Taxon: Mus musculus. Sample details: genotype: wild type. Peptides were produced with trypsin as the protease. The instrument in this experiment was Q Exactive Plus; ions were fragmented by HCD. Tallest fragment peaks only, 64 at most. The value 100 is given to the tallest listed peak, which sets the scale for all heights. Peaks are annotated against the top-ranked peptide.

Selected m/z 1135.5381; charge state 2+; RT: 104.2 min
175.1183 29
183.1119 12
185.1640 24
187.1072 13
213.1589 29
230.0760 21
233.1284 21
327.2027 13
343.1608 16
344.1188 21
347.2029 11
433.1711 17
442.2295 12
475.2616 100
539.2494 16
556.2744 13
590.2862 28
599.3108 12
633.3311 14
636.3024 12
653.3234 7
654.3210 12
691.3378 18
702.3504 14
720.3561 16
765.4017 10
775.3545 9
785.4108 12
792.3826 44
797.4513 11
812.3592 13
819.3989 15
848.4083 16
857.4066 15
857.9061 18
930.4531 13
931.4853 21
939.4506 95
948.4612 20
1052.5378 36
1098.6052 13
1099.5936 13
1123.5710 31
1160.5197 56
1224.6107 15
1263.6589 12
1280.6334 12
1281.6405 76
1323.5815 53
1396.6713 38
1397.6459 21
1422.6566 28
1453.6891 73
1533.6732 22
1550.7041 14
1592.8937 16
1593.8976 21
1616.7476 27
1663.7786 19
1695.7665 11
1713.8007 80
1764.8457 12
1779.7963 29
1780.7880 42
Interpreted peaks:
* 599.31 = y5
* 819.40 = y7
* 1160.52 = y10
* 1323.58 = y11
* 1422.66 = y12
* 1550.70 = y13
* 1663.78 = y14
* 1764.85 = y15
* 343.16 = b4
* 720.36 = b7
* 848.41 = b8
* 1533.67 = y13-NH3
* 702.35 = b7-H2O
* 930.45 = b9-NH3
Candidates, best first: {"AGVN[Deamidated]YTLQVYPDEGYHISDK": "highly likely"}
Chemical formula: C102H148N24O35 | Calculated monoisotopic mass: 2269.0539 Da | Error: +3.4 ppm | Intensity explained: 19% | Bond coverage: 9 of 19 | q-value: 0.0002 | Protein's organism: Mus musculus | Order not fixed by the main ion series: A1-N4, P11-E13, G14-Y15, H16-K20